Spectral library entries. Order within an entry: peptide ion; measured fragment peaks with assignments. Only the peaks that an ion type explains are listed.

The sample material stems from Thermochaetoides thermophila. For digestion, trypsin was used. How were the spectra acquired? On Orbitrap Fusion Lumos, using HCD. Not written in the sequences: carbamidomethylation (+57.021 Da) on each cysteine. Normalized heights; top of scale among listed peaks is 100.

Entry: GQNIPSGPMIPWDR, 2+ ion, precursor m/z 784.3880
```text
185.09 1 <int. PS>
186.09 19 <b2>
200.14 7 <int. NI-CO>
228.13 1 <int. NI>
272.14 2 <a3>
283.10 6 <b3-NH3>
300.13 25 <b3>
385.22 8 <a4>
396.19 1 <b4-NH3>
413.21 4 <b4>
470.21 1 <int. PSGPM>
556.25 2 <y4-NH3>
573.28 19 <y4>
578.28 5 <y10++>
583.29 4 <int. PSGPMI>
686.36 1 <y5>
914.46 5 <y7>
971.48 5 <y8>
995.50 1 <b10>
1058.51 6 <y9>
1137.55 3 <y10-H2O>
1138.54 2 <y10-NH3>
1155.56 100 <y10>
1268.64 2 <y11>
1382.69 2 <y12>
```
Match probability: 0.99

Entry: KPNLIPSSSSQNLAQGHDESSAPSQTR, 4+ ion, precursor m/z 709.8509
```text
216.10 8 <int. SQ>
294.66 20 <y5++>
325.19 17 <int. PNL>
453.28 14 <b4>
491.26 18 <y4>
538.37 13 <a5>
566.37 100 <b5>
588.31 98 <y5>
607.77 11 <y11++>
636.29 10 <y12++>
659.34 20 <y6>
683.87 10 <b13++>
691.80 11 <y13-NH3++>
732.44 16 <b7-H2O>
735.83 65 <y14++>
746.38 16 <y7>
750.45 13 <b7>
792.37 33 <y15++>
819.48 15 <b8-H2O>
833.40 28 <y8>
837.48 23 <b8>
849.39 42 <y16++>
849.90 48 <y16++ isotope>
904.92 13 <y17-NH3++>
906.50 11 <b9-H2O>
924.52 17 <b9>
956.94 12 <y18++>
962.45 19 <y9>
1011.55 13 <b10>
1077.48 22 <y10>
1078.49 24 <y21-H2O++>
1253.66 11 <b12>
1271.56 20 <y12>
```
Match probability: 0.99